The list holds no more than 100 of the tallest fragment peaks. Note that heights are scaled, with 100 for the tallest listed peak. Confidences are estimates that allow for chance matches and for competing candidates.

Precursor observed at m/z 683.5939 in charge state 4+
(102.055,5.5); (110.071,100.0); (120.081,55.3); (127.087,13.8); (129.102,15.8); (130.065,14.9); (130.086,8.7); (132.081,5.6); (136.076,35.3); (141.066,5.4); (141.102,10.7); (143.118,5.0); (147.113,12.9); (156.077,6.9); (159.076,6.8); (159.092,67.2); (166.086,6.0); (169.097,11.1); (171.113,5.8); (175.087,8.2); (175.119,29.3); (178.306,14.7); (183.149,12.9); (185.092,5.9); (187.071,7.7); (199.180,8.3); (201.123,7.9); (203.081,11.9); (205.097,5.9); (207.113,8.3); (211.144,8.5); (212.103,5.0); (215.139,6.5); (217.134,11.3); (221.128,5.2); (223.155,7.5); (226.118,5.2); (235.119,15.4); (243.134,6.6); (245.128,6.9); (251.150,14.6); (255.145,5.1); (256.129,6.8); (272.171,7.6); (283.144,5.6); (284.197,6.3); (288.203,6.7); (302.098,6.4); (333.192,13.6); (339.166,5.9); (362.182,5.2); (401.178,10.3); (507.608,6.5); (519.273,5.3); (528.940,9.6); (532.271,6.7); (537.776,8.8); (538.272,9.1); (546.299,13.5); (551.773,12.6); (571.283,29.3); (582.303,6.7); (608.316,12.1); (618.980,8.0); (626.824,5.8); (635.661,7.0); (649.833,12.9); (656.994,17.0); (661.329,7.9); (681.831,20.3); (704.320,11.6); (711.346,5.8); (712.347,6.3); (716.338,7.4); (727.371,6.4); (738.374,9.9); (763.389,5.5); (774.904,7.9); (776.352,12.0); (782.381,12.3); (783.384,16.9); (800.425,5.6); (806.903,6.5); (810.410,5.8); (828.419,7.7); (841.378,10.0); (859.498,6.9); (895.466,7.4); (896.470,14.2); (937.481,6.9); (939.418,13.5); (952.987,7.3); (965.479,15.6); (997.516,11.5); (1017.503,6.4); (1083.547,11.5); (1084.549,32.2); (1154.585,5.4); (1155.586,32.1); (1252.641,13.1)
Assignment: REDIGVGTHHLM[Oxidation]IHLENPFWWK 0.99
Calculated monoisotopic mass: 2730.3489 Da; Matched intensity: 39%; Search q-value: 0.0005
Peak identities:
* 147.11 = y1
* 333.19 = y2
* 519.27 = y3
* 763.39 = y5
* 401.18 = b3
* 571.28 = b5
* 727.37 = b7
* 828.42 = b8
* 965.48 = b9
* 551.77 = b10++
* 608.32 = b11++
* 681.83 = b12++
* 738.37 = b13++
* 806.90 = b14++
* 538.27 = b14+++
* 618.98 = b16+++
* 656.99 = b17+++
* 129.10 = y1-H2O
* 130.09 = y1-NH3
* 810.41 = b8-H2O
* 800.43 = a8
* 937.48 = a9
* 102.06 = imm. E
* 110.07 = imm. H
* 120.08 = imm. F
* 159.09 = imm. W

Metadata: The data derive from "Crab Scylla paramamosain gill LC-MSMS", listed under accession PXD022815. Origin (species): Scylla paramamosain. Proteins were subjected to digestion with trypsin. Spectra were recorded on Orbitrap Fusion Lumos using HCD fragmentation.